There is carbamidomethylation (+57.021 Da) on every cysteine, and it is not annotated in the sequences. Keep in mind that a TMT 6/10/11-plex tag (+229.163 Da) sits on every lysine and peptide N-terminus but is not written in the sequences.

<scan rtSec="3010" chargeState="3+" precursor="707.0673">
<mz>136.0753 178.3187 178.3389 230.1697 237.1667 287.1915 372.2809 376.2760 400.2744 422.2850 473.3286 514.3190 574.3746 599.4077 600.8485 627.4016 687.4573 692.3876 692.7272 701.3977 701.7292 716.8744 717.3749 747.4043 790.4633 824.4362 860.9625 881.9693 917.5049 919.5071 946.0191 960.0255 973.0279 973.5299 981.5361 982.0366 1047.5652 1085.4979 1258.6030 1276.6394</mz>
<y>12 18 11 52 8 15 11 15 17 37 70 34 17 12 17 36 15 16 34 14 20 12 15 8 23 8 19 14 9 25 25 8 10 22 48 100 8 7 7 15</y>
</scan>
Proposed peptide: GLNIYEQNDRLTPK [99%]
Elemental formula: C88[13C]8H157N23[15N]2O28; Monoisotopic mass: 2118.1839 Da; Bond coverage: 12 of 13; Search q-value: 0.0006; Taxon: Homo sapiens; Specificity: one end was not made by the enzyme; Order not fixed by the main ion series: N8-D9
Fragment matches: {"Y immonium": 136.0753, "whole tag": 230.1697, "y2^2": 237.1667, "b1": 287.1915, "a2": 372.2809, "y1": 376.2760, "b2": 400.2744, "y5^2": 422.2850, "y2": 473.3286, "b3": 514.3190, "y3": 574.3746, "a4": 599.4077, "y8^2": 600.8485, "b4": 627.4016, "y4": 687.4573, "precursor-NH3^3": 701.3977, "precursor-NH3^3 13C": 701.7292, "b10^2": 716.8744, "b10^2 13C": 717.3749, "b5": 790.4633, "b6": 919.5071, "b7": 1047.5652, "b9": 1276.6394}

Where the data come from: The sample analysed here came from Homo sapiens. Conditions of this sample: material: cultured cells. The protein sample was treated with trypsin for digestion. Instrument = Orbitrap Fusion Lumos; fragmentation = HCD.